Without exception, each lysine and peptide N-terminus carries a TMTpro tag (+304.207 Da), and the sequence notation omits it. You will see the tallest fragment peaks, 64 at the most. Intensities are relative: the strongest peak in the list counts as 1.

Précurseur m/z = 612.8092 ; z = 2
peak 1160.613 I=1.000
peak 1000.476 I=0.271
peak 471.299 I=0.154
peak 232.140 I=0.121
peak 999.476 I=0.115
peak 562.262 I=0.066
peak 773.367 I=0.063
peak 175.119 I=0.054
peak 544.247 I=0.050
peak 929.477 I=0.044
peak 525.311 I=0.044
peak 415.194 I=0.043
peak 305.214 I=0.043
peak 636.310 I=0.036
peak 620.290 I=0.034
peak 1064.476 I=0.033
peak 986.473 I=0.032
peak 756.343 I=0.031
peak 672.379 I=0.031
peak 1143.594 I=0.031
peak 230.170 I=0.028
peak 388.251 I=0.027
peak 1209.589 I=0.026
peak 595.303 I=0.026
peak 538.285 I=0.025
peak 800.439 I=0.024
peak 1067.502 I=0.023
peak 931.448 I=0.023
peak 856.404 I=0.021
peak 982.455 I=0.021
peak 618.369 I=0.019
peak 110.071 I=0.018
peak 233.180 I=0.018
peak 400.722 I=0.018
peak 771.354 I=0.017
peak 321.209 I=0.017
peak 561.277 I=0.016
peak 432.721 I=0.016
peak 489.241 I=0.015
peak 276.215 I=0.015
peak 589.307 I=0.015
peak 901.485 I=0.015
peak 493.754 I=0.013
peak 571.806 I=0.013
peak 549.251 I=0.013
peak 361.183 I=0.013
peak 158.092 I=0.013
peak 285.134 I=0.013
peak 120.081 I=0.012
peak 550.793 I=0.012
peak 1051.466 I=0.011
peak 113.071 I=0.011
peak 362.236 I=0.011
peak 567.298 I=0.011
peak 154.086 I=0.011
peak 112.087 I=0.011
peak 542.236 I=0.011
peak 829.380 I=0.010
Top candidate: M(+15.99)HFQEGR, very likely, 90%
Modified residues: oxidation on M1; Elemental formula: C46[13C]7H82N14[15N]2O15S; Monoisotopic mass: 1223.6042 Da; Precursor mass error: -0.3 ppm; Share of listed intensity explained: 21%; Backbone bonds with an ion: 6 of 6; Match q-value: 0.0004; Neutral mass: 1223.604 Da; Order taken from the database: none
Ions assigned:
- 110.071: H immonium
- 112.087: R-NH3 immonium
- 120.081: F immonium
- 158.092: y1-NH3
- 175.119: y1
- 232.140: y2
- 305.214: intact tag
- 361.183: y3
- 432.721: b4(2+)
- 489.241: y4
- 525.311: b2-CH4SO
- 589.307: b2
- 636.310: y5
- 672.379: b3-CH4SO
- 756.343: y6-NH3
- 773.367: y6
- 800.439: b4-CH4SO
- 929.477: b5-CH4SO

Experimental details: Sample species: Mus musculus. Sample details: strain: C57BL/6J; genotype: wild type; mixed in run: ages 6, 15, 24 and 30 months. Digestion was done with trypsin. The mass spectrometer used for acquisition was Orbitrap Fusion Lumos.